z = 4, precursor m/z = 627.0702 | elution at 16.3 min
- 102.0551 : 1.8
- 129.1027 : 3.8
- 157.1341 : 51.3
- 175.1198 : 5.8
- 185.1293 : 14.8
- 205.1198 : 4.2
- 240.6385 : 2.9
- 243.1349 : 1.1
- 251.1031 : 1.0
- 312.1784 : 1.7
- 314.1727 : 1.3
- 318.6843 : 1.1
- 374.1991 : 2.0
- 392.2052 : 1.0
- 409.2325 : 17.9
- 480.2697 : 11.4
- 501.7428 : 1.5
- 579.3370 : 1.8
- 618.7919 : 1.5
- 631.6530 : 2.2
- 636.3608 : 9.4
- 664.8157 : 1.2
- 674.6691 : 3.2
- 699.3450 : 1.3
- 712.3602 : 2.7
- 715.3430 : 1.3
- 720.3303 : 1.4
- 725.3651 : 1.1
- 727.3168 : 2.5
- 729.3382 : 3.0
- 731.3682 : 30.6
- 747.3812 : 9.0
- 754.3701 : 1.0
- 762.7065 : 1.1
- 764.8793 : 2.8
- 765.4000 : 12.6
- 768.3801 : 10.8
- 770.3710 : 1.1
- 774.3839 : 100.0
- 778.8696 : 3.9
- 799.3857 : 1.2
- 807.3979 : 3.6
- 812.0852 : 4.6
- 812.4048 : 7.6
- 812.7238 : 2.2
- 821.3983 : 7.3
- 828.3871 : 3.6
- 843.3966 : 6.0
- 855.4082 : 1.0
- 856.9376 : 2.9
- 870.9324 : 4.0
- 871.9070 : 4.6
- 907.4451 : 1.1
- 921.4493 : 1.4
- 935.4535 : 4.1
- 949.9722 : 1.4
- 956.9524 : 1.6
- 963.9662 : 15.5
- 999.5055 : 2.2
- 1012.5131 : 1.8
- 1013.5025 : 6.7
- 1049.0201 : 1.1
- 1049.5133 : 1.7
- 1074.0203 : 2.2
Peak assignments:
774.38: y21+++
157.13: a2
731.37: y20+++
409.23: y3
963.97: b18++
185.13: b2
765.40: y7
480.27: y4
636.36: y6
747.38: y13++
821.40: b15++
1013.50: b19++
175.12: y1
812.09: y22+++
205.12: y3++
935.45: b17++
870.93: b16++
674.67: y18+++
240.64: y4++
712.36: y19+++
631.65: y17+++
374.20: y7-H2O++
579.34: y5
102.06: immonium E
1012.51: b10
312.18: y2
1049.51: b20++ M+1
314.17: b3
1049.02: b20++
243.13: IE internal
318.68: y6++
392.21: y3-NH3
Ranking:
- AIEGLEAGRDERENTVEGVAPHR (confidence 0.99)
Modifications: none | Formula: C103H169N35O38 | Calculated mass: 2504.2368 Da | Precursor mass error: +5.9 ppm | Bond coverage: 15 of 22 | Taxon: Nitratidesulfovibrio vulgaris

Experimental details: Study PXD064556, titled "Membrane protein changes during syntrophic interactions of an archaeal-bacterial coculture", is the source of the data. Species listed for the study: Nitratidesulfovibrio vulgaris str. Hildenborough and Methanococcus maripaludis S2. Digest: trypsin. MS2 spectra: HCD, acquired on Orbitrap Exploris 480.